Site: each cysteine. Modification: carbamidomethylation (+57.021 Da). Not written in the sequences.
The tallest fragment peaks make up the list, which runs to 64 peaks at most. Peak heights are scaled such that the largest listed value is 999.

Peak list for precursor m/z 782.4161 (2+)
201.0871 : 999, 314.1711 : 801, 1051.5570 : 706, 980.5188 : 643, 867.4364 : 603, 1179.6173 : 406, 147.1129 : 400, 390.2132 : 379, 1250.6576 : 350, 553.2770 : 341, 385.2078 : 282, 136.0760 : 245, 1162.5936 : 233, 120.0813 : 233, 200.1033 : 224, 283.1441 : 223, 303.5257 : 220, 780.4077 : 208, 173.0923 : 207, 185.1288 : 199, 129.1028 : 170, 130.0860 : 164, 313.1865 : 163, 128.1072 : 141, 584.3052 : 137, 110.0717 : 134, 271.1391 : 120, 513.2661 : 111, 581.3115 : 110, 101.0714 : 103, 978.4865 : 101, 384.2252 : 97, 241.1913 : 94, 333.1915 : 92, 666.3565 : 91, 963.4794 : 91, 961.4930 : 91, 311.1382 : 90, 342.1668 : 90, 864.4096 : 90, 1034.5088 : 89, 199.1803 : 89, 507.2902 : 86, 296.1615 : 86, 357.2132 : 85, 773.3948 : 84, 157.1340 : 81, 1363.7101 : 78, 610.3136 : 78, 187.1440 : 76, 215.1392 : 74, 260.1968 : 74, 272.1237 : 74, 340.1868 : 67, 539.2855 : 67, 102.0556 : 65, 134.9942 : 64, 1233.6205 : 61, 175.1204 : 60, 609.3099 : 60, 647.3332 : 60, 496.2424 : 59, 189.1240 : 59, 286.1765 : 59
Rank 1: AELAQALSNLYGWK
Conf.: firm, 99%
Chemical formula: C72H110N18O21
Monoisotopic mass: 1562.8093 Da
Bond coverage: 12 of 13
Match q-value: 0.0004
Precursor neutral mass: 1562.818 Da
Ions assigned: 101.0714 = immonium Q; 102.0556 = immonium E; 129.1028 = y1-H2O; 130.0860 = y1-NH3; 136.0760 = immonium Y; 147.1129 = y1; 157.1340 = int(LA-CO); 173.0923 = a2; 185.1288 = int(LA); 200.1033 = int(AQ); 201.0871 = b2; 271.1391 = int(AQA); 286.1765 = a3; 296.1615 = b3-H2O; 313.1865 = int(LAQ); 314.1711 = b3; 333.1915 = y2; 357.2132 = a4; 384.2252 = int(LAQA); 385.2078 = b4; 390.2132 = y3; 496.2424 = b5-NH3; 513.2661 = b5; 553.2770 = y4; 581.3115 = y10-H2O++; 584.3052 = b6; 666.3565 = y5; 780.4077 = y6; 867.4364 = y7; 980.5188 = y8; 1051.5570 = y9; 1162.5936 = y10-NH3; 1179.6173 = y10; 1233.6205 = y11-NH3; 1250.6576 = y11

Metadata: The biological material was derived from Cohnella sp. Experimental condition: strain: 56 VKM B-36720; genome: JAZDQE000000000; material: culture supernatant (secretome); extract: in-gel tryptic digest. enzyme=trypsin. For these measurements the instrument was Q Exactive HF and fragmentation was done by HCD.